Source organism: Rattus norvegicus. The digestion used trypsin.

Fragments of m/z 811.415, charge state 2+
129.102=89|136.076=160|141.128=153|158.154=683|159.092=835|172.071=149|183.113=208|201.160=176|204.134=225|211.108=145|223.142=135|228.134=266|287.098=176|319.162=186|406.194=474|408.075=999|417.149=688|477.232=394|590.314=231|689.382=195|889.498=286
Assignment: LNGDWFSIVLASD(+57.02)K
Confidence: likely, 65%
Also possible: LNGDWFSIVLASDK(+57.02) [long shot, 5%]
The doubt is over which residue is modified.
Precursor neutral mass: 1620.815 Da
Peak labels for the first candidate: 319.162 is y2, 406.194 is y3, 477.232 is y4, 590.314 is y5, 689.382 is y6, 889.498 is y8, 228.134 is b2, 129.102 is y1-H2O, 211.108 is b2-NH3, 172.071 is internal NG, 287.098 is internal NGD, 159.092 is imm(W)